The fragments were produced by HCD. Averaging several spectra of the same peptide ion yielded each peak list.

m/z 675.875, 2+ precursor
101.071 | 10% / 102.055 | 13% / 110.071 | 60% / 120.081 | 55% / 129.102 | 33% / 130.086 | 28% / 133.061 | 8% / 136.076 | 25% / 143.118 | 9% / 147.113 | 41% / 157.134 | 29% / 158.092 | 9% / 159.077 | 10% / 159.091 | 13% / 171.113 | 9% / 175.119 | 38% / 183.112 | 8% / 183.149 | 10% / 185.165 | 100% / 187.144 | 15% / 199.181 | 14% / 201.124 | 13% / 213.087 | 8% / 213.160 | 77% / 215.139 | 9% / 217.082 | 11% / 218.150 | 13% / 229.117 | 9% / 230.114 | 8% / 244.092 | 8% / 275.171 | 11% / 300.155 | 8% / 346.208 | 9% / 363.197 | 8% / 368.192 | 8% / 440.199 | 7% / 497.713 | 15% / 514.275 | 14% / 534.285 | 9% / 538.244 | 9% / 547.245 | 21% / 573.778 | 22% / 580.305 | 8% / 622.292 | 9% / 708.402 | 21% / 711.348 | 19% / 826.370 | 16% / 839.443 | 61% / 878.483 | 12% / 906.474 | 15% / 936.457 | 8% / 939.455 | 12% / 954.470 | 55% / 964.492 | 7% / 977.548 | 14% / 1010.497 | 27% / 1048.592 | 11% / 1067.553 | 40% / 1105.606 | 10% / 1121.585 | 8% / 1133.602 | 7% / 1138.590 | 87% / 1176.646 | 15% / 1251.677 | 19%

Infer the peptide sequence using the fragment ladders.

Neutral mass 1349.735 Da (precursor m/z 675.875, 2+).

y series, read from the C-terminus, starting from water plus a proton (19.018):
y1 147.113: +128.095 = K
y2 218.150: +71.037 = A
y3 275.171: +57.021 = G
y4 346.208: +71.037 = A
y(n) 954.470: +608.262 = a gap of unknown composition
y(n) 1067.553: +113.083 = L/I
y(n) 1138.590: +71.037 = A
y(n) 1251.677: +113.087 = L/I
Mass difference, last y ion to MH+: 99.07 = V

Reading the b ions from the N-terminus, with a proton (1.007) as the start:
b2 213.160: +212.153 = a mass that would fit L/I + V
b(n) 534.285: +321.125 = a gap of unknown composition
b(n) 906.474: +372.189 = a gap of unknown composition
b(n) 1133.602: +227.128 = a mass that would fit A + R, or L/I + N, or Q + V
Spacing between the final b ion and MH+ minus water: 199.13 = a mass that would fit A + K

Given the precursor mass, the b ion at 534.285 and the y ion at 954.470 break bonds that are 137.00 apart: D(+21.98)
Given the precursor mass, the b ion at 906.474 and the y ion at 346.208 break bonds that are 99.07 apart: V

Result: VLALD[+21.9819][372.189 Da]VAGAK, incomplete where a mass is shown. L = Leu or Ile.

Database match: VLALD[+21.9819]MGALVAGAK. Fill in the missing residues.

372.189 = MGAL (calculated 372.183)
Whole peptide: calculated 1349.735 Da, measured 1349.735.

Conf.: confident
Peak assignments: {"185.165": "a2", "1138.590": "y12", "213.160": "b2", "954.470": "y10", "147.113": "y1", "1067.553": "y11", "129.102": "y1-H2O", "130.086": "y1-NH3", "1251.677": "y13", "906.474": "b9", "201.124": "y2-NH3", "218.150": "y2", "878.483": "a9", "275.171": "y3", "1105.606": "a12", "143.118": "internal VA-CO", "171.113": "internal VA", "534.285": "b5", "346.208": "y4", "936.457": "y10-H2O", "1133.602": "b12"}